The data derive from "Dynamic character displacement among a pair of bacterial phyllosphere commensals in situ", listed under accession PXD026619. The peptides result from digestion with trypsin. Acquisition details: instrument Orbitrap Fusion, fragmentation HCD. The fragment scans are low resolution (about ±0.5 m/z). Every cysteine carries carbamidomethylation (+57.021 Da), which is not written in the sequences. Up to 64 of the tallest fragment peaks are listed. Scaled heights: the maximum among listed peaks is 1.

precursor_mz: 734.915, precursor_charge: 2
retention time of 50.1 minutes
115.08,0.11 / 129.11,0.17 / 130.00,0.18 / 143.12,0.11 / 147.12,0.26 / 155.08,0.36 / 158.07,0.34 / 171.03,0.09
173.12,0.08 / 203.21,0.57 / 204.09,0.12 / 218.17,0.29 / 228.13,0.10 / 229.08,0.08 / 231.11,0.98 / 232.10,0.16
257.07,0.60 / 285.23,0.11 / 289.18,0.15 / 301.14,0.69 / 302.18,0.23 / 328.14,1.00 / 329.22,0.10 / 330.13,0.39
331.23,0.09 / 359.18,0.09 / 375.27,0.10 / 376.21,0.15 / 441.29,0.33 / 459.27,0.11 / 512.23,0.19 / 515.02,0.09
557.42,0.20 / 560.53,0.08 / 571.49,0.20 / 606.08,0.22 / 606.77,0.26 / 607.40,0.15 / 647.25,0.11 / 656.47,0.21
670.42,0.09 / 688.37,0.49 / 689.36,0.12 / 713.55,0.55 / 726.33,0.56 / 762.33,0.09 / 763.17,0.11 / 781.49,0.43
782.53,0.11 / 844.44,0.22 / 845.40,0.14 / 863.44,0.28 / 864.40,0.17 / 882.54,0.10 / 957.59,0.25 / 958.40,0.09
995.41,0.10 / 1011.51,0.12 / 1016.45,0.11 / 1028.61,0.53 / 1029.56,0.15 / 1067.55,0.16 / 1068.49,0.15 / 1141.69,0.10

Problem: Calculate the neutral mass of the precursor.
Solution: 1467.815 Da, calculated as (m/z − 1.00728) × 2.

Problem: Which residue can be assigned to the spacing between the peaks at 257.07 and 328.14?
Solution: The peaks are 71.07 apart, matching alanine (A) with residue mass 71.04.

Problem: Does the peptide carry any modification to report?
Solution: Yes. To be listed: carbamylation on the N-terminus.

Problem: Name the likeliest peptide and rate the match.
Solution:
* [Carbamyl]-NVAIALRPGSASAAK (probable)

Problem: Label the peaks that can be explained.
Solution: 129.11 y1-H2O, 130.00 a1, 147.12 y1, 158.07 b1, 218.17 y2, 257.07 b2, 289.18 y3, 328.14 b3, 359.18 y4-NH3, 376.21 y4, 441.29 b4, 512.23 b5, 515.02 y11^2, 571.49 y12^2, 607.40 b6-H2O, 656.47 y14^2, 688.37 y8, 689.36 y8 isotope, 726.33 parent-H2O^2, 781.49 b7, 782.53 b7 isotope, 844.44 y9, 845.40 y9 isotope, 957.59 y10, 958.40 y10 isotope, 1028.61 y11, 1029.56 y11 isotope, 1141.69 y12